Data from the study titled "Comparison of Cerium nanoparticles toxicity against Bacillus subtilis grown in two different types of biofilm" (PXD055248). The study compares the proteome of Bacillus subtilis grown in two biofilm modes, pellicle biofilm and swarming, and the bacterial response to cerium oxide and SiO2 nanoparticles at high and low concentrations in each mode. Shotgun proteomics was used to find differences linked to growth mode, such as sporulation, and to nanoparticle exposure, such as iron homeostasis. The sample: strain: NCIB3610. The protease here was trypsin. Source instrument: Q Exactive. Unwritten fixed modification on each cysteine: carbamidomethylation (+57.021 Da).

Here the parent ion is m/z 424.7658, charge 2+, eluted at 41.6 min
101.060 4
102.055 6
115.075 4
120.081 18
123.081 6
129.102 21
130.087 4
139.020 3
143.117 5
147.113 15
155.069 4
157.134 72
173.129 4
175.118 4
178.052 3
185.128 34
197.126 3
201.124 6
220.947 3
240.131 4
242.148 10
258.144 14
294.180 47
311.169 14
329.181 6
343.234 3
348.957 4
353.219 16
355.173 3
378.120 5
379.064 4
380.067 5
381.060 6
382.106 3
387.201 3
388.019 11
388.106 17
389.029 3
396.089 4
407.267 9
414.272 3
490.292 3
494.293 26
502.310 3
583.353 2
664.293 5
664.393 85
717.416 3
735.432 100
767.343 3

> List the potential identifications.
IAGISIFK (prob. 0.99)

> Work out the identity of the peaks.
[(120.081, "imm. F"), (129.102, "y1-18"), (130.087, "y1-17"), (147.113, "y1"), (157.134, "a2"), (173.129, "internal-IS-28"), (185.128, "b2"), (201.124, "internal-IS"), (240.131, "internal-GIS-18"), (242.148, "b3"), (258.144, "internal-GIS"), (294.180, "y2"), (329.181, "internal-AGIS"), (407.267, "y3"), (494.293, "y4"), (664.393, "y6"), (717.416, "y7-18"), (735.432, "y7")]

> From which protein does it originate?
Proton/sodium-glutamate symport protein (gltT, O07605), residues 247 to 254.

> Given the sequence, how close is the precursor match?
The error is +0.4 ppm, given a calculated m/z of 424.7656.

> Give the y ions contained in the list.
y1, y2, y3, y4, y6 and y7.

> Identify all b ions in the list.
b2 and b3.